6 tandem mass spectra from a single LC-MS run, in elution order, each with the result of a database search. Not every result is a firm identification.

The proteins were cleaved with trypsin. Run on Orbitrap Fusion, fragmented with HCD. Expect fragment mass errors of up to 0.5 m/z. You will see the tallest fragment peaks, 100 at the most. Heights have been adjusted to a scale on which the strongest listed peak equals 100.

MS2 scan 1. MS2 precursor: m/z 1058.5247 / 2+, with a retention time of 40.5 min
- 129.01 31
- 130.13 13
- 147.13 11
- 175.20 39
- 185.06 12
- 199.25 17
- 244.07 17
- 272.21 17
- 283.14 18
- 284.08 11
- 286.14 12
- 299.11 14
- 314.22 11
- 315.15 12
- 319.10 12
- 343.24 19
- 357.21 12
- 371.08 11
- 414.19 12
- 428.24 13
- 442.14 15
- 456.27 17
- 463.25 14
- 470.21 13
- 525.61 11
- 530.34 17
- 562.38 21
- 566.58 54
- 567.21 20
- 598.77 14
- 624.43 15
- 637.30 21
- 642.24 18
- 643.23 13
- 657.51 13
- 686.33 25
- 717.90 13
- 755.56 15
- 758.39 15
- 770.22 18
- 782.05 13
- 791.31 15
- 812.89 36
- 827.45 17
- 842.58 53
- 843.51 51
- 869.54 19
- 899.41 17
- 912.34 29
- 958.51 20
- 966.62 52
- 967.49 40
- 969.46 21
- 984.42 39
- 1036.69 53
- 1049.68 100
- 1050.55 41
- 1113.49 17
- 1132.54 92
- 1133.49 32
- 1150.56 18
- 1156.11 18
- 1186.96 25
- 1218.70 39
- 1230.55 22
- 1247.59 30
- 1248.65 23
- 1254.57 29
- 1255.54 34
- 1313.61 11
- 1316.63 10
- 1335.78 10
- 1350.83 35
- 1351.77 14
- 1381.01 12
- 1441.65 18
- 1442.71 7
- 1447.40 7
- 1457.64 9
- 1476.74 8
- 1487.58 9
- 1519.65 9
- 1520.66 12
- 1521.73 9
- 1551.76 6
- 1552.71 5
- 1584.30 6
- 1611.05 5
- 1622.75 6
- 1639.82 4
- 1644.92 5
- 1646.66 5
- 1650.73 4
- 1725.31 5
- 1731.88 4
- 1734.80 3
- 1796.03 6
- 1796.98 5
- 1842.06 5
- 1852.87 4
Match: IAEAAWQVN[+0.9840]ESTENIGARR
Estimated probability: 99%
Runners-up: n/a
Mods: deamidation on N9
Monoisotopic mass: 2115.0345 Da
Peaks accounted for: [(175.20, "y1"), (185.06, "b2"), (286.14, "a3"), (314.22, "b3"), (357.21, "a4"), (428.24, "a5"), (442.14, "y4-NH3"), (456.27, "b5"), (566.58, "y10 2+"), (624.43, "y11 2+ or b6-H2O"), (642.24, "b6"), (686.33, "y6"), (770.22, "b7"), (869.54, "b8"), (899.41, "y8-NH3"), (966.62, "y17 2+"), (984.42, "b9"), (1049.68, "p-H2O 2+"), (1113.49, "b10"), (1132.54, "y10"), (1133.49, "y10 13C"), (1230.55, "y11-NH3"), (1247.59, "y11"), (1248.65, "y11 13C"), (1457.64, "y13-NH3"), (1639.82, "b15-H2O"), (1731.88, "y15")]

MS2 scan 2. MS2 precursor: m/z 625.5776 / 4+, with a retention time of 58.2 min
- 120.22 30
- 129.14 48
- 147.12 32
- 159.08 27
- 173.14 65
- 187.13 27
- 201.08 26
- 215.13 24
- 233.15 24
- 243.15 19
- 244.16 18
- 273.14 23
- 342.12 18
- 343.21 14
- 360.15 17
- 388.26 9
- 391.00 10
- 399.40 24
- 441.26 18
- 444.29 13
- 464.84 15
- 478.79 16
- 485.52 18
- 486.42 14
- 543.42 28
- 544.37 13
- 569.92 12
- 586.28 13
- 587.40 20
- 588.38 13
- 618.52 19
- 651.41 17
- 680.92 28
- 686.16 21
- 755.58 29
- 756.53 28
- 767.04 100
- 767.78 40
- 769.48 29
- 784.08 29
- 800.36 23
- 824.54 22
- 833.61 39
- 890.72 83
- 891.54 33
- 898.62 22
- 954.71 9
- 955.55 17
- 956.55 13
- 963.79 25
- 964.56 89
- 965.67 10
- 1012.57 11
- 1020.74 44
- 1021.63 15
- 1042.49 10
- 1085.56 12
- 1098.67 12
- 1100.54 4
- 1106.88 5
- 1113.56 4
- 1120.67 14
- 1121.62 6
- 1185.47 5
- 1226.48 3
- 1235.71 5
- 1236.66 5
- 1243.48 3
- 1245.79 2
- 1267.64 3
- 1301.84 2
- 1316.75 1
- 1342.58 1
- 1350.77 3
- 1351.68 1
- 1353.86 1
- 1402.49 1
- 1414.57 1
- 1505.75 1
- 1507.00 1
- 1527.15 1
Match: SGQSVIFN[+0.9840]ESVDHGPFPLAQLKK
Estimated probability: 85%
Runners-up: SGQSVIFNESVDHGPFPLAQ[+0.9840]LKK - 5%
Mods: deamidation on N8
Monoisotopic mass: 2498.2805 Da
Peaks accounted for (first sequence): [(120.22, "immonium F"), (129.14, "y1-H2O"), (147.12, "y1"), (273.14, "b3"), (342.12, "b4-H2O"), (360.15, "b4"), (388.26, "y3"), (399.40, "y7 2+"), (441.26, "b5-H2O"), (587.40, "y5"), (618.52, "y11 2+"), (824.54, "y15-H2O 2+"), (833.61, "y15 2+"), (890.72, "y16 2+"), (955.55, "y17-H2O 2+"), (964.56, "y17 2+"), (1020.74, "y18 2+"), (1098.67, "y10"), (1235.71, "y11"), (1236.66, "y11 13C"), (1350.77, "y12"), (1351.68, "y12 13C")]

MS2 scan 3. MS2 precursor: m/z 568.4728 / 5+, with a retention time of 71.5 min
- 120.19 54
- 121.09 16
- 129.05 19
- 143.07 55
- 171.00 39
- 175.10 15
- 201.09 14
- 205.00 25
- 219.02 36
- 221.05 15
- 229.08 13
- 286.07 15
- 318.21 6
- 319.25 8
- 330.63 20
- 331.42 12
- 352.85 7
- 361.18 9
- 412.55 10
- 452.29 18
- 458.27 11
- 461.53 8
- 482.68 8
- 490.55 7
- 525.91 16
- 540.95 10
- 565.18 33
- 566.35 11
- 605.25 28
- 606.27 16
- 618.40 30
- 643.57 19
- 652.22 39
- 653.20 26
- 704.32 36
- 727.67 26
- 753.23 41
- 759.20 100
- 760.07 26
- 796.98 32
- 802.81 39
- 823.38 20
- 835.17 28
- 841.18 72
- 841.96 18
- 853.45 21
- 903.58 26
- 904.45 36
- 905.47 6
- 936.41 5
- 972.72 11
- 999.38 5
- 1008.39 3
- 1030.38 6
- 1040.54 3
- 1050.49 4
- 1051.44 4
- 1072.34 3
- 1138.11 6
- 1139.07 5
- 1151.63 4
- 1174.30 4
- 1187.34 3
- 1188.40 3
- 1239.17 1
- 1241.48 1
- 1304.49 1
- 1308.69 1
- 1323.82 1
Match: FGIDMN[+0.9840]TDHTLEEVGKQFDVTRER
Estimated probability: 65%
Runners-up: none of these - 35%
Peaks accounted for: [(120.19, "immonium F"), (175.10, "y1"), (205.00, "b2"), (286.07, "y2-H2O"), (318.21, "b3"), (330.63, "y5 2+"), (525.91, "y8 2+ or y13-H2O 3+"), (565.18, "p-H2O 5+"), (618.40, "y10 2+"), (753.23, "b13 2+"), (759.20, "y19 3+"), (796.98, "y13 2+"), (802.81, "b14 2+ or y20 3+"), (841.18, "y21 3+"), (853.45, "y14 2+"), (904.45, "y15 2+"), (972.72, "y16 2+"), (1030.38, "y17 2+"), (1050.49, "y8"), (1138.11, "y19 2+")]

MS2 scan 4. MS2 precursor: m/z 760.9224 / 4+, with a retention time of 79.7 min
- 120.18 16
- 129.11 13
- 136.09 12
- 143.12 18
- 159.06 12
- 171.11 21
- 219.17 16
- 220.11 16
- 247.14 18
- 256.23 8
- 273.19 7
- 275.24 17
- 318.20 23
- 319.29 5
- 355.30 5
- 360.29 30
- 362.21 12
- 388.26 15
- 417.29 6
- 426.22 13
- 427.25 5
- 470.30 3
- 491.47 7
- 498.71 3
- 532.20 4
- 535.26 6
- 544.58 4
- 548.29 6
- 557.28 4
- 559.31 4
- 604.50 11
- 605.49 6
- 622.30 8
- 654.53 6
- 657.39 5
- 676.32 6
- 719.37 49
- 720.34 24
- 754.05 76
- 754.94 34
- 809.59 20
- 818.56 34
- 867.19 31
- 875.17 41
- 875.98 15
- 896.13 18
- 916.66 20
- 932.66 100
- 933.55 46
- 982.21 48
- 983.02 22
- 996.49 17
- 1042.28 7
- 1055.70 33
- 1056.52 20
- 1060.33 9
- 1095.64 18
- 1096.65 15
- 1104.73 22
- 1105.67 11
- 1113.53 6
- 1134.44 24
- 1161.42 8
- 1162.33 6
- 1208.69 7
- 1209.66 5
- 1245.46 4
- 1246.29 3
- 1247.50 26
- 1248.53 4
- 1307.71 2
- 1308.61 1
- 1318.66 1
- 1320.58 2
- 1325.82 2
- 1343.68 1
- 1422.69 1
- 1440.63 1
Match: GVVVAIDKDVVLVDAGLK[+43.0058]SESAIPAEQFK
Estimated probability: 30%
Runners-up: none of these - 70%
Peaks accounted for: [(120.18, "immonium F"), (129.11, "a2 or y1-H2O"), (256.23, "b3"), (355.30, "b4"), (360.29, "y6 2+"), (426.22, "b5"), (498.71, "b10 2+"), (548.29, "b11 2+"), (622.30, "y5"), (719.37, "y6"), (720.34, "y6 13C"), (754.05, "y21 3+"), (867.19, "y16 2+"), (916.66, "b27 3+ or y17 2+"), (996.49, "b10"), (1095.64, "b11"), (1096.65, "b11 13C"), (1161.42, "b23 2+"), (1208.69, "b12"), (1209.66, "b12 13C"), (1307.71, "b13"), (1308.61, "b13 13C"), (1422.69, "b14")]

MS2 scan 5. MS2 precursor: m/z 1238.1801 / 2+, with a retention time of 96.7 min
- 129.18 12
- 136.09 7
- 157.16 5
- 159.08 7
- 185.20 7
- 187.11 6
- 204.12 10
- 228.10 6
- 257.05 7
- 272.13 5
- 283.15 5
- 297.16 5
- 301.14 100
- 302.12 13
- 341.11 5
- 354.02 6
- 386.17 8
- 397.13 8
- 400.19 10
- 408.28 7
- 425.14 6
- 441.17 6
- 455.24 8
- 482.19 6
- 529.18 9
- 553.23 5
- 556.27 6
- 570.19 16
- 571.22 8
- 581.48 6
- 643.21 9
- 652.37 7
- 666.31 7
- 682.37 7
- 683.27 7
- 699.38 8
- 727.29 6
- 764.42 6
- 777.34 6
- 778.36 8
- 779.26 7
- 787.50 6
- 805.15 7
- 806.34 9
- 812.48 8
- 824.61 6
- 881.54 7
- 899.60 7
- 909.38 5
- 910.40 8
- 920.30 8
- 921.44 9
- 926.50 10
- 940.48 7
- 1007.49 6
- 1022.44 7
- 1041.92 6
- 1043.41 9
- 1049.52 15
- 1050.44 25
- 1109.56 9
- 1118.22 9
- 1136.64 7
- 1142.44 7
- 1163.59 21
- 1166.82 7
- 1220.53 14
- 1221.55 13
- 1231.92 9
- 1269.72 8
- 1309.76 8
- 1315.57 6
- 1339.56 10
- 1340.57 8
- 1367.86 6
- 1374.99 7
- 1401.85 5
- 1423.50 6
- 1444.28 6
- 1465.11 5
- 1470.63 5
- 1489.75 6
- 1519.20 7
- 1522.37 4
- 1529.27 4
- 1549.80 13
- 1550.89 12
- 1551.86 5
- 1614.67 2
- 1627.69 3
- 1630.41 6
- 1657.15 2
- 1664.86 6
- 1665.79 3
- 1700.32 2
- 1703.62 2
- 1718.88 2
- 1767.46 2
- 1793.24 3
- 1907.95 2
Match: AIQQQ[+0.9840]IENPLAQQILSGELVPGK
Estimated probability: 45%
Runners-up: AIQ[+0.9840]QQIENPLAQQILSGELVPGK - 35%; AIQQ[+0.9840]QIENPLAQQILSGELVPGK - 15%
Peaks accounted for (first sequence): [(129.18, "y1-H2O"), (157.16, "a2"), (185.20, "b2"), (187.11, "y2-NH3"), (204.12, "y2"), (283.15, "y3-H2O"), (301.14, "y3"), (400.19, "y4"), (441.17, "b4"), (553.23, "b5-NH3"), (570.19, "b5"), (666.31, "b6-NH3"), (682.37, "y7-NH3"), (683.27, "b6"), (699.38, "y7"), (812.48, "b7"), (881.54, "y9-H2O"), (899.60, "y9"), (909.38, "b8-NH3"), (926.50, "b8"), (1136.64, "b10"), (1339.56, "y13"), (1340.57, "y13 13C"), (1549.80, "y15"), (1550.89, "y15 13C")]

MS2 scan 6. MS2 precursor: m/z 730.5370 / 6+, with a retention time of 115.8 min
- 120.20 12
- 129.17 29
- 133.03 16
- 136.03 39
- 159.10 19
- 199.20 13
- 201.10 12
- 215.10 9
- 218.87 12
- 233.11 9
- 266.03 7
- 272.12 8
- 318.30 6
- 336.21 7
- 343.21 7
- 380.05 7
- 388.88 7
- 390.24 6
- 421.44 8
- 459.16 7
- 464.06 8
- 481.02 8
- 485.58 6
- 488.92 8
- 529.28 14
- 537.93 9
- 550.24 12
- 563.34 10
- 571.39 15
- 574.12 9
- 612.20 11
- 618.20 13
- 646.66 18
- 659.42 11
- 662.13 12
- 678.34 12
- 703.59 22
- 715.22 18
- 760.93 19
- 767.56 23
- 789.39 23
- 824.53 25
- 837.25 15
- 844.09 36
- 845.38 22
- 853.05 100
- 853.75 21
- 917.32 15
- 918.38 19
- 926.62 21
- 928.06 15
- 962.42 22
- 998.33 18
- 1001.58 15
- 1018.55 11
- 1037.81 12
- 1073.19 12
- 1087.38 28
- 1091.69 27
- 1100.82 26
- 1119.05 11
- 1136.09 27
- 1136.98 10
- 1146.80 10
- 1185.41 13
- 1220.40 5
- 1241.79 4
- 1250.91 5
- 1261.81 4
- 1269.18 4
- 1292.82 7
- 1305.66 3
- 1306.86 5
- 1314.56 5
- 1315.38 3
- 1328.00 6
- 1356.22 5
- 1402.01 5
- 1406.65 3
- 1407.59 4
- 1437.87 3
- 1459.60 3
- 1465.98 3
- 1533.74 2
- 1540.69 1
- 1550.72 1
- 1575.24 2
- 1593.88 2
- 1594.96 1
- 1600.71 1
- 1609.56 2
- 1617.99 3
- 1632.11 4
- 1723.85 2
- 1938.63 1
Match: VVHSYEELEENYTRAYSEALAAFGNGALFVEKFIEKPR as its M+1 isotope
Estimated probability: 85%
Runners-up: VVHSYEELEENYTRAYSEALAAFGN[+0.9840]GALFVEKFIEKPR - 10%
Mods: none
Monoisotopic mass: 4376.1754 Da
Peaks accounted for (first sequence): [(120.20, "immonium F"), (136.03, "immonium Y"), (199.20, "b2"), (272.12, "y2"), (336.21, "b3"), (459.16, "y7 2+"), (529.28, "y4"), (703.59, "y11 2+"), (715.22, "b6"), (767.56, "y13 2+"), (789.39, "y6"), (824.53, "y14 2+"), (844.09, "b7"), (853.05, "y15 2+ or y23 3+"), (917.32, "y7"), (926.62, "y16 2+"), (1100.82, "b18 2+"), (1136.09, "b19 2+"), (1292.82, "y10"), (1305.66, "y24-H2O 2+"), (1314.56, "y24 2+"), (1328.00, "b23-H2O 2+"), (1459.60, "y12-NH3"), (1533.74, "y13")]